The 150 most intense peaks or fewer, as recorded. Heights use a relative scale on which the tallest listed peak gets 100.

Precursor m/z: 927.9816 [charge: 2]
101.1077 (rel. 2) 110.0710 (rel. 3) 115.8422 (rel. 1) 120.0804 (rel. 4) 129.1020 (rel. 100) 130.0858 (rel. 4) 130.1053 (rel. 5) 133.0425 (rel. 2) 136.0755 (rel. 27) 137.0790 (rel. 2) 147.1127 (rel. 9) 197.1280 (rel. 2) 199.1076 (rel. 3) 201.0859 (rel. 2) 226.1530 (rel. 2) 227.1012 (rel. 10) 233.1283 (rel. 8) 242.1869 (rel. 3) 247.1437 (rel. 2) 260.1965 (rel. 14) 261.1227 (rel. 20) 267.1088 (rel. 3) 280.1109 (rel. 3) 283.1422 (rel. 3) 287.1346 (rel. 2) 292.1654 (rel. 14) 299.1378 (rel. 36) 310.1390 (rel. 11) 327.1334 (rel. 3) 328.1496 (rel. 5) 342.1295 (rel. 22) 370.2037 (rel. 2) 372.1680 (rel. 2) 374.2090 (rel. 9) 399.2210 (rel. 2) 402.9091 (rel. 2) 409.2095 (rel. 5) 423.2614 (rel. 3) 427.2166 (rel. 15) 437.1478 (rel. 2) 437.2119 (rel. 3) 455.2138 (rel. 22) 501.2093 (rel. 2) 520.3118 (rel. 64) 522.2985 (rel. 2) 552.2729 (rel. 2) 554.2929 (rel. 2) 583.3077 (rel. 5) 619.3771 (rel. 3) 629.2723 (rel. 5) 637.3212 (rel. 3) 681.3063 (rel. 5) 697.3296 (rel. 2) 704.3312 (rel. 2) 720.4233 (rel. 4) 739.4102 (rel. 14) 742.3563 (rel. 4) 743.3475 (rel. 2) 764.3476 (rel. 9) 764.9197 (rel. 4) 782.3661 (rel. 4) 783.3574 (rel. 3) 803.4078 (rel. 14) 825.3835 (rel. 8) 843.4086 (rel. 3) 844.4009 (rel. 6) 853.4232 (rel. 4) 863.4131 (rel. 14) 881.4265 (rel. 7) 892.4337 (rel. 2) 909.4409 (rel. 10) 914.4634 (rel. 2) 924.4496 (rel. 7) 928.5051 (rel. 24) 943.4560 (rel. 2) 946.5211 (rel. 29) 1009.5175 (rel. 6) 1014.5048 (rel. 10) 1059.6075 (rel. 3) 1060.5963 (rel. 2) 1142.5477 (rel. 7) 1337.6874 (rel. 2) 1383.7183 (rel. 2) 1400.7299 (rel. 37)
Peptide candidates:
1) YYKPEDLPETVPYLK: very high, 99%
Modifications: none
Theoretical neutral mass: 1853.9451 Da
Explained intensity: 62%
Bonds covered: 11 of 14
Observed mass: 1853.949 Da
Assignments: 147.1127: y1, 260.1965: y2, 423.2614: y3, 520.3118: y4, 619.3771: y5, 720.4233: y6, 946.5211: y8, 1059.6075: y9, 1400.7299: y12, 764.9197: y13^2, 327.1334: b2, 552.2729: b4, 909.4409: b7, 455.2138: b7^2, 129.1020: y1-H2O, 130.0858: y1-NH3, 242.1869: y2-H2O, 1383.7183: y12-NH3, 437.2119: b3-H2O, 299.1378: a2, 310.1390: internal PET-H2O, 328.1496: internal PET, 342.1295: internal PED, 374.2090: internal PYL, 427.2166: internal PETV, 681.3063: internal PEDLPE, 101.1077: Imm-K, 136.0755: Imm-Y, 130.1053: y1-H2O+i, 137.0790: Imm-Y+i

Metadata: The protease used was trypsin. The instrument in this experiment was Orbitrap Fusion Lumos.